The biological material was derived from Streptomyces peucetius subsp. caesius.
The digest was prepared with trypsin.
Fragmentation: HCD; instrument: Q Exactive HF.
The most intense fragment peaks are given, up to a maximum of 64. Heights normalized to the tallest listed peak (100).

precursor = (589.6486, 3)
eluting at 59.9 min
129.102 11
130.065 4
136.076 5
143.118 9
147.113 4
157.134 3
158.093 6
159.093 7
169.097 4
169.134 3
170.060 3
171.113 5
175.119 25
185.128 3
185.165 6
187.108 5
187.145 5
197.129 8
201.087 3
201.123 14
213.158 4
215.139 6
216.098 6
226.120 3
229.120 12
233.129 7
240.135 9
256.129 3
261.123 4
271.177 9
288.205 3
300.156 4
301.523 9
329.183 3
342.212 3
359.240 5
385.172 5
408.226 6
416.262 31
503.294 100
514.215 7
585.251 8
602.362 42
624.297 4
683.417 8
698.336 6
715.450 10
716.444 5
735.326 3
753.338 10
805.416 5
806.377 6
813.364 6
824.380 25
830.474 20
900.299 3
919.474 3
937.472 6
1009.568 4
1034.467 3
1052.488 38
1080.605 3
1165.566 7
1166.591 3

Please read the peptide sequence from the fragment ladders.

Neutral precursor mass: 1765.924 Da, from m/z 589.6486 at charge 3+.

y-ion ladder, read starting at the C-terminus, from H2O plus a proton (19.018):
y1 175.119: +156.101 = R
y2 288.205: +113.086 = L/I
y3 359.240: +71.035 = A
y4 416.262: +57.022 = G
y5 503.294: +87.032 = S
y6 602.362: +99.068 = V
y7 715.450: +113.088 = L/I
y8 830.474: +115.024 = D
Last y ion to MH+: 936.46 = a stretch that the mass alone does not identify

b fragments, read from the N-terminus, starting with one proton (1.007):
b 240.135: +239.128 = a stretch that the mass alone does not identify
b 408.226: +168.091 = a gap (could be A + P, in either order)
b 624.297: +216.071 = a gap (could be D + T, or E + S, in either order)
b 753.338: +129.041 = E
b 824.380: +71.042 = A
b 937.472: +113.092 = L/I
b 1052.488: +115.016 = D
b 1165.566: +113.078 = L/I

Sequence with mass gaps: [239.128][168.091][216.071]EALDLVSGALR. L stands for leucine or isoleucine, which have the same mass.

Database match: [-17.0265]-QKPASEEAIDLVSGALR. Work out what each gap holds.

- [-17.0265]-QK: calculated 239.127, observed 239.128
- PA: calculated 168.090, observed 168.091
- SE: calculated 216.075, observed 216.071
Its calculated mass is 1765.921 Da, and the precursor gives 1765.924.

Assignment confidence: confident, 99%
Identified fragments: 175.119 = y1 | 288.205 = y2 | 359.240 = y3 | 416.262 = y4 | 503.294 = y5 | 602.362 = y6 | 715.450 = y7 | 830.474 = y8 | 240.135 = b2 | 169.097 = b3++ | 408.226 = b4 | 624.297 = b6 | 753.338 = b7 | 824.380 = b8 | 937.472 = b9 | 1052.488 = b10 | 1165.566 = b11 | 158.093 = y1-NH3 | 271.177 = y2-NH3 | 342.212 = y3-NH3 | 735.326 = b7-H2O | 157.134 = internal AI-CO | 185.128 = internal AI | 185.165 = internal LV-CO | 187.108 = internal VS | 201.087 = internal EA | 201.123 = internal ID-CO | 213.158 = internal LV | 216.098 = internal SGA | 229.120 = internal ID | 256.129 = internal PAS | 300.156 = internal AID | 329.183 = internal SGAL | 385.172 = internal PASE | 514.215 = internal PASEE | 585.251 = internal PASEEA